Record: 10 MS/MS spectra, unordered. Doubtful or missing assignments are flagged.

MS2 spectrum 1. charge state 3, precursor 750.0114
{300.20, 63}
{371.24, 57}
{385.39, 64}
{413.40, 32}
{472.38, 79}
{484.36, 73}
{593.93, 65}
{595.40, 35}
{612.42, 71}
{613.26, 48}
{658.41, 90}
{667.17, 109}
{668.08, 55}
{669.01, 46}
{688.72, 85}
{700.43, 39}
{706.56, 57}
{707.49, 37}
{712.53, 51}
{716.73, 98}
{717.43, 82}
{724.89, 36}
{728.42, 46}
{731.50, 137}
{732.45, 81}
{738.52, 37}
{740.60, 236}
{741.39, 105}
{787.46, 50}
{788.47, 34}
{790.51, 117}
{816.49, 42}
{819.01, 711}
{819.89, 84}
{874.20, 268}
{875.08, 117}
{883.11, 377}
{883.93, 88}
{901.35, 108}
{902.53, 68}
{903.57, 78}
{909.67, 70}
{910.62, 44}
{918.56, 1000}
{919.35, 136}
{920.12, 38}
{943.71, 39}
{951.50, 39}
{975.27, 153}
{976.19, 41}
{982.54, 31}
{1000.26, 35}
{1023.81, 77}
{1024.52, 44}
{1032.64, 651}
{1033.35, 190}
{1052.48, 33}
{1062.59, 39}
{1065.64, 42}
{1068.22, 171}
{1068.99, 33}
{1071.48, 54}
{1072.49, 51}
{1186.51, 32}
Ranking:
1. IADIAQGFVM(ox)N(deam)GENVEDHSGK, 0.65
2. IADIAQGFVM(ox)NGEN(deam)VEDHSGK, 0.10
3. other, 0.25
Labelled peaks, taking the likeliest candidate: 918.56 is y17++, 819.01 is y15++, 1032.64 is y19++, 883.11 is y16++, 1068.22 is y20++, 975.27 is y18++, 790.51 is y14++, 667.17 is y12++, 716.73 is y13++, 658.41 is y12-H2O++, 688.72 is y19+++, 484.36 is b5, 612.42 is b6, 593.93 is y11++, 300.20 is b3, 1071.48 is y10, 816.49 is b8, 1062.59 is b10, 595.40 is b6-NH3, 1186.51 is y11, 413.40 is b4

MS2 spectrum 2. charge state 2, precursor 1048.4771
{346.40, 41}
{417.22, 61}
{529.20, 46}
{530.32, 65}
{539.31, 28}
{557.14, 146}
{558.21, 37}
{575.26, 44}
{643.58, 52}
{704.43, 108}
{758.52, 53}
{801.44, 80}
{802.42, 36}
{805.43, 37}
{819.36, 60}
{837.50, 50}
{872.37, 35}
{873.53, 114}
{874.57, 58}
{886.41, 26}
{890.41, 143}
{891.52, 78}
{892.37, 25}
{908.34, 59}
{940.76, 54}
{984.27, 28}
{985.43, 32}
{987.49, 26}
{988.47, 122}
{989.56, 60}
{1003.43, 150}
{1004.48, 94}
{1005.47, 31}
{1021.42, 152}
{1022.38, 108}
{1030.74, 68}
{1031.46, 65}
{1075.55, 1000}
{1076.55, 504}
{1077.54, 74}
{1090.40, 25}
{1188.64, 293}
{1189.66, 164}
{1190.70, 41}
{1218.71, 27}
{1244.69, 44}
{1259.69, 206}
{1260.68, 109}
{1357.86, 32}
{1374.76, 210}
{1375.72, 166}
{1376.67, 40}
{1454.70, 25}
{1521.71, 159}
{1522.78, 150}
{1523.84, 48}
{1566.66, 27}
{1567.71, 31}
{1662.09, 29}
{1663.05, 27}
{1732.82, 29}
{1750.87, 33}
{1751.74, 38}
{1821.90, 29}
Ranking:
1. ESN(deam)GWFDAISDDDILAAQK, 0.95
Labelled peaks: 1075.55 is y10, 1076.55 is y10 13C, 1188.64 is y11, 1374.76 is y13, 1259.69 is y12, 1375.72 is y13 13C, 1189.66 is y11 13C, 1521.71 is y14, 1021.42 is b9, 1522.78 is y14 13C, 1003.43 is b9-H2O, 557.14 is b5-H2O, 890.41 is b8-H2O, 988.47 is y9, 873.53 is y8, 1260.68 is y12 13C, 1022.38 is b9 13C, 704.43 is b6-H2O, 1004.48 is b9-H2O 13C, 891.52 is b8-H2O 13C, 530.32 is y5, 417.22 is y4, 989.56 is y9 13C, 819.36 is b7-H2O, 908.34 is b8, 874.57 is y8 13C, 758.52 is y7, 643.58 is y6, 575.26 is b5, 1751.74 is b16 13C, 1750.87 is b16, 1567.71 is b14 13C, 1821.90 is b17, 1732.82 is b16-H2O, 1566.66 is b14, 1090.40 is b10-H2O

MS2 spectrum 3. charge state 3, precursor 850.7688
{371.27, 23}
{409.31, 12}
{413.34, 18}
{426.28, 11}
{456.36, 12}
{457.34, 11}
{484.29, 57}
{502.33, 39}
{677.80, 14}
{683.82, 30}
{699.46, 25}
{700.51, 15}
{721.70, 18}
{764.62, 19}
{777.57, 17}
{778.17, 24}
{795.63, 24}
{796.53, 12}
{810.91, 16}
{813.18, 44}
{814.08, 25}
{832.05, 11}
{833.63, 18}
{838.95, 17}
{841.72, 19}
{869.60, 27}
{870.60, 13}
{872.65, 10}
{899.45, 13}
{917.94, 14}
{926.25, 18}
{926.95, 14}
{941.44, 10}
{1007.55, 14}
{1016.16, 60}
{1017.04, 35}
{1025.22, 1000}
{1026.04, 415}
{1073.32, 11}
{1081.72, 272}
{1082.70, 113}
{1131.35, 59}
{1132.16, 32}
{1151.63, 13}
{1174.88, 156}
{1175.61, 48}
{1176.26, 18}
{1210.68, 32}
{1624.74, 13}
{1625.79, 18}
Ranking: none found

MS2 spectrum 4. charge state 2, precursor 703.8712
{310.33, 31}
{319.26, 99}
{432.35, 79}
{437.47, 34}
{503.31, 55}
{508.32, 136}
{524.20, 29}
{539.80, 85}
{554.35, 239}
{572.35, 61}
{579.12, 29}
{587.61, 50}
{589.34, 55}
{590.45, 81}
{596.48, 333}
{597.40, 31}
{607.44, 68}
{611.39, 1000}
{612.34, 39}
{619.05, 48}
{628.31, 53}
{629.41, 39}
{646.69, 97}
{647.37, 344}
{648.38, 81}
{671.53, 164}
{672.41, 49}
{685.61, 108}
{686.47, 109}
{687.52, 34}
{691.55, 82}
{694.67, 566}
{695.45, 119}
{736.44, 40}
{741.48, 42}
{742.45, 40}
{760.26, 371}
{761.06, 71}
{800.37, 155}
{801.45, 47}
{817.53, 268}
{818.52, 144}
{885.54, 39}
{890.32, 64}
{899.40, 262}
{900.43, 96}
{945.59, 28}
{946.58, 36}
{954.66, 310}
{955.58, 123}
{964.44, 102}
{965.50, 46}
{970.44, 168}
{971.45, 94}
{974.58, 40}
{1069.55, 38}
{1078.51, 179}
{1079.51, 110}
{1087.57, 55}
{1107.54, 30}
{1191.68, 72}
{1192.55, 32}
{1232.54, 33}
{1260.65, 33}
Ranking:
1. ITINM(ox)GLGSALGDK as its M+1 isotope, 0.99
Labelled peaks: 694.67 is precursor-H2O++, 760.26 is y8, 647.37 is y7, 596.48 is y12++, 817.53 is y9, 1078.51 is y11, 800.37 is y9-NH3, 818.52 is y9 13C, 1079.51 is y11 13C, 964.44 is y10, 319.26 is y3, 539.80 is y11++, 590.45 is y6, 648.38 is y7 13C, 432.35 is y4, 1191.68 is y12, 761.06 is y8 13C, 503.31 is y5, 589.34 is b5, 1087.57 is b11, 628.31 is b6-H2O, 801.45 is y9-NH3 13C, 965.50 is y10 13C, 741.48 is b7-H2O, 974.58 is b10, 885.54 is b9-H2O, 1069.55 is b11-H2O, 1192.55 is y12 13C, 310.33 is b3-H2O

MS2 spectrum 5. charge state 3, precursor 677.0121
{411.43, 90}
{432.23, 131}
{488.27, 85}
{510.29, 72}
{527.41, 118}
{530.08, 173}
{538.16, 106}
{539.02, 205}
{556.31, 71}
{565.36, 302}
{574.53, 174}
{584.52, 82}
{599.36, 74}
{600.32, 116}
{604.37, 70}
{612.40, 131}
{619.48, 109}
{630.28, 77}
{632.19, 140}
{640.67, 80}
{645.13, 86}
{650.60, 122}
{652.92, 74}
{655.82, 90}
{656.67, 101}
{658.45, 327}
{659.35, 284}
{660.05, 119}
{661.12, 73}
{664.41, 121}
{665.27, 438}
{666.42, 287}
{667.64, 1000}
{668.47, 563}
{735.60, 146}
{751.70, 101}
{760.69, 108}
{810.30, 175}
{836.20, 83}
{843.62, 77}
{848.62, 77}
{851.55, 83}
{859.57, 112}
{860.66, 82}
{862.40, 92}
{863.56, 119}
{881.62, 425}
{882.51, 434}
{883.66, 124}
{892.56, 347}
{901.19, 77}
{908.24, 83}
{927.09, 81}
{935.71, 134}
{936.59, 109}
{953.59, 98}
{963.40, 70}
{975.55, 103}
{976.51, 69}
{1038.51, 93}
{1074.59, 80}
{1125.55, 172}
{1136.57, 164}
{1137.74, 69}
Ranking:
1. GTNANKFEITAN(deam)TGVVTYK, 0.85
2. other, 0.15
Labelled peaks: 882.51 is y8, 658.45 is y18+++, 565.36 is b11-H2O++, 539.02 is b10++, 810.30 is b16++, 574.53 is b11++, 632.19 is b12++, 883.66 is y8 13C, 760.69 is b15++, 975.55 is b9, 953.59 is y9, 862.40 is b8, 488.27 is b9++, 851.55 is b17-H2O++, 584.52 is y11++, 843.62 is y15++, 510.29 is y4, 976.51 is b9 13C

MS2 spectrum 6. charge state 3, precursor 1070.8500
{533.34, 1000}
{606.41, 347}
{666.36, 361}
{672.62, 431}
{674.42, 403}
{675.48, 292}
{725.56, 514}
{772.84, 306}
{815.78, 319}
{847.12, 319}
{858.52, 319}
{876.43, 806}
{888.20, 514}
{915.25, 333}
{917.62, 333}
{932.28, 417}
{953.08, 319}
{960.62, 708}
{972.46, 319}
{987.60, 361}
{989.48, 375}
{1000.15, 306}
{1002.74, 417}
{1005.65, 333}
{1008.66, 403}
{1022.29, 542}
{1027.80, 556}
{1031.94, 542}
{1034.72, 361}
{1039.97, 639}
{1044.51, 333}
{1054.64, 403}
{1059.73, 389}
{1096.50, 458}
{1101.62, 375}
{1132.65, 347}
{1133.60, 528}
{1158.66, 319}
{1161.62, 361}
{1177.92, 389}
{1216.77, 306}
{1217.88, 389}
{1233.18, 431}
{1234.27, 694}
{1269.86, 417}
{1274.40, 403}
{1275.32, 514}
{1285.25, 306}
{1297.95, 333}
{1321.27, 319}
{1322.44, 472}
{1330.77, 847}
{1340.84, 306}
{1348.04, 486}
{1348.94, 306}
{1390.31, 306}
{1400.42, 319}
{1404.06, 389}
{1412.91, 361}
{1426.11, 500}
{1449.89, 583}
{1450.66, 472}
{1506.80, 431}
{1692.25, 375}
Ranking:
1. ISNDKDALGENDNDFLTN(deam)TEQQTITATLK, 0.20
2. ISN(deam)DKDALGENDNDFLTNTEQQTITATLK, 0.20
3. ISNDKDALGEN(deam)DNDFLTNTEQQTITATLK, 0.20
4. ISNDKDALGENDNDFLTNTEQQ(deam)TITATLK, 0.10
5. other, 0.30
Labelled peaks, taking the likeliest candidate: 533.34 is y5, 1234.27 is y22++, 1039.97 is b19++, 1449.89 is y13, 1027.80 is y18++, 1426.11 is b26++, 932.28 is b17++, 1269.86 is y23++, 1177.92 is y21++, 989.48 is b18++, 1132.65 is y10, 1390.31 is b25++

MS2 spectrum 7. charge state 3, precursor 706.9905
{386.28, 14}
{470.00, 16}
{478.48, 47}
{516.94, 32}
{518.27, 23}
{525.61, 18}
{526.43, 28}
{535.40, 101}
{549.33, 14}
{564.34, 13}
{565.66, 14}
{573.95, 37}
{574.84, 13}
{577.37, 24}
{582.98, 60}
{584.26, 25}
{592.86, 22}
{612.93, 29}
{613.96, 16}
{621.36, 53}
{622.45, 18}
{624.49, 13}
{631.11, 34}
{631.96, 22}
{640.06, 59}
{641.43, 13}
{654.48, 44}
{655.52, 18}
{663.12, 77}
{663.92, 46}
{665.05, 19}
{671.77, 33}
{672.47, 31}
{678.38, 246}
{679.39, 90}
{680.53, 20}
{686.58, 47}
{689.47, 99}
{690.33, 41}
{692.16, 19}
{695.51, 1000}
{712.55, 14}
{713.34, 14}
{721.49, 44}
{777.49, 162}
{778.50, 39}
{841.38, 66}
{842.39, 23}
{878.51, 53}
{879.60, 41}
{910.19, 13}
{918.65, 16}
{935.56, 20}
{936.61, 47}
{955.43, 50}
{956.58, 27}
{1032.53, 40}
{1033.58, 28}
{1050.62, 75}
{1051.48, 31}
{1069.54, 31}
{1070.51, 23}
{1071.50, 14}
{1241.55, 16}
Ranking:
1. NDRYEYNNN(deam)GTVTDTLTK, 0.95
Labelled peaks: 678.38 is y6, 777.49 is y7, 535.40 is b8++, 679.39 is y6 13C, 1050.62 is y10, 841.38 is b6, 582.98 is y11++, 640.06 is y12++, 621.36 is b10++, 878.51 is y8, 955.43 is b7, 1032.53 is y10-H2O, 778.50 is y7 13C, 671.77 is b11++, 1069.54 is b8, 956.58 is b7 13C, 577.37 is y5, 842.39 is b6 13C, 1070.51 is b8 13C, 592.86 is b9++, 935.56 is y9, 1241.55 is b10

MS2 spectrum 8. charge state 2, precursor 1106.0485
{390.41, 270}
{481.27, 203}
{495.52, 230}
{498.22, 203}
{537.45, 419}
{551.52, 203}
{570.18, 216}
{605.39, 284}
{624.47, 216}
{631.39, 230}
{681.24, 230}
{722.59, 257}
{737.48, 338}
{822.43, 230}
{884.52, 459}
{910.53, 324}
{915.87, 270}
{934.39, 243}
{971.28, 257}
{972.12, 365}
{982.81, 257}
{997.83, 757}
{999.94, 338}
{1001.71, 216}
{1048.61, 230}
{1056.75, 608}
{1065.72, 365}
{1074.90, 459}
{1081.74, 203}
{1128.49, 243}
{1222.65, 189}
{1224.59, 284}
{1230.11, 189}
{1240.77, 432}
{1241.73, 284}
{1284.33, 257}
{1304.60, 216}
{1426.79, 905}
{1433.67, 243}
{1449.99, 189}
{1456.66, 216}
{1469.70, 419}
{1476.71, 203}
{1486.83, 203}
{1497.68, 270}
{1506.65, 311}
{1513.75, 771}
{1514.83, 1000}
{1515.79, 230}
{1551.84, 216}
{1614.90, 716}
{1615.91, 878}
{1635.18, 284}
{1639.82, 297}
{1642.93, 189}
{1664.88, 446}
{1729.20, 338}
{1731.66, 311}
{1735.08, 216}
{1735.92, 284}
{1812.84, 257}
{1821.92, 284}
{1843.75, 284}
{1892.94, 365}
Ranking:
1. LVGVDITSGEQDIM(ox)LFSAN(deam)GK, 0.90
Labelled peaks: 1426.79 is y13, 1615.91 is y15 13C, 1513.75 is y14, 997.83 is y9, 1614.90 is y15, 884.52 is y8, 1240.77 is y11, 1892.94 is b18, 737.48 is y7, 999.94 is y19++, 1241.73 is y11 13C, 1735.92 is b16 13C, 1821.92 is b17, 390.41 is y4, 624.47 is y6, 1456.66 is b14-H2O, 1735.08 is b16, 1081.74 is b11-H2O, 1222.65 is y11-H2O

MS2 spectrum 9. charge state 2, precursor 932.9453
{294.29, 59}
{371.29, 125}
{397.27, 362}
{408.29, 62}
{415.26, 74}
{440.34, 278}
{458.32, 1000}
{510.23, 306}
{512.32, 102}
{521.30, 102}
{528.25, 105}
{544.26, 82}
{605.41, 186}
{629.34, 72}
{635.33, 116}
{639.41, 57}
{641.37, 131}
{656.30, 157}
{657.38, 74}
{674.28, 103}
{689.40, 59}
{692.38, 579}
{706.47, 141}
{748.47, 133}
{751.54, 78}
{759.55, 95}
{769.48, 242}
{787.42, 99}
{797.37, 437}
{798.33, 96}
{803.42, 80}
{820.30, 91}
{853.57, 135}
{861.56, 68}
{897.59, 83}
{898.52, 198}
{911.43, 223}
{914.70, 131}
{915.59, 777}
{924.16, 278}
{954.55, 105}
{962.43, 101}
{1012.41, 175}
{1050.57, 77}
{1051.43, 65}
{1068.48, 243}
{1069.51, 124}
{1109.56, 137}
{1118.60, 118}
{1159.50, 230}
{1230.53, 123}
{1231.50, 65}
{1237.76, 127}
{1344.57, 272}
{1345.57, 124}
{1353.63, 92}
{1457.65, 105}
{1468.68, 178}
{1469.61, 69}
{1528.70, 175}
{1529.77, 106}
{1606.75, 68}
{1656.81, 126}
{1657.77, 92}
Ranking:
1. HAQALNAFTNPSTN(deam)SYK, 0.98
Labelled peaks: 797.37 is y7, 397.27 is y3, 924.16 is precursor-H2O++, 1344.57 is y12, 1068.48 is b10, 1159.50 is y10, 911.43 is y8, 1468.68 is b14, 1012.41 is y9, 1528.70 is y14, 706.47 is b7, 853.57 is b8, 1656.81 is y15, 1069.51 is b10 13C, 1345.57 is y12 13C, 1230.53 is y11, 635.33 is b6, 1529.77 is y14 13C, 954.55 is b9, 1457.65 is y13, 512.32 is y4, 521.30 is b5, 798.33 is y7 13C, 1353.63 is b13, 1657.77 is y15 13C, 1050.57 is b10-H2O, 1469.61 is b14 13C, 1231.50 is y11 13C, 408.29 is b4, 689.40 is b7-NH3

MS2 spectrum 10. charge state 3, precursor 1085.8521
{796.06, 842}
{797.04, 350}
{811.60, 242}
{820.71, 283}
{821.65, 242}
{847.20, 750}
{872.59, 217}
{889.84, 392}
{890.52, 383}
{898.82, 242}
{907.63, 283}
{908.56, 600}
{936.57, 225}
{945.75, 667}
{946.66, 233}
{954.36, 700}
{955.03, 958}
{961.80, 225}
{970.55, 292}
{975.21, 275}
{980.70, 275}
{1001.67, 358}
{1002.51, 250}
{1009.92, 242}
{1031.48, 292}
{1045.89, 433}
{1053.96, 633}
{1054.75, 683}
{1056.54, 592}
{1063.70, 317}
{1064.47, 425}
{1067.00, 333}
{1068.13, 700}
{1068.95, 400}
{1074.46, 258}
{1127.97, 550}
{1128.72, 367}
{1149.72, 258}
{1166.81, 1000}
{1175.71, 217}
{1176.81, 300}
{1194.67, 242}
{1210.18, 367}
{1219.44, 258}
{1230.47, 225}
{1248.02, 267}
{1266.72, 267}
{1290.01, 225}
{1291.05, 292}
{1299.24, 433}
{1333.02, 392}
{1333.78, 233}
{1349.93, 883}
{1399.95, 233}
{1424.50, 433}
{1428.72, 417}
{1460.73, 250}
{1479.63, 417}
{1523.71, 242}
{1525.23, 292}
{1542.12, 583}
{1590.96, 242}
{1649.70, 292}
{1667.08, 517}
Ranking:
1. GLETGTTNN(deam)IFTVQSTPVEATWSGSNNTATR, 0.25
2. GLETGTTN(deam)NIFTVQSTPVEATWSGSNNTATR, 0.25
3. GLETGTTNNIFTVQ(deam)STPVEATWSGSNNTATR, 0.10
4. GLETGTTNNIFTVQSTPVEATWSGSNN(deam)TATR, 0.10
5. other, 0.30
Labelled peaks, taking the likeliest candidate: 796.06 is y15++, 954.36 is y18++, 1053.96 is y20++, 1127.97 is y21++, 889.84 is y17++, 1031.48 is b20++, 1291.05 is b25++, 907.63 is y9, 1149.72 is b11, 1460.73 is b14-NH3, 1194.67 is y11, 1590.96 is y30-H2O++ or y15, 1399.95 is y26++

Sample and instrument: The study's record names Bathymodiolus thermophilus and Bathymodiolus azoricus. Conditions of this sample: material: gill tissue. The sample was digested using trypsin. Fragment m/z values are accurate only to about 0.5.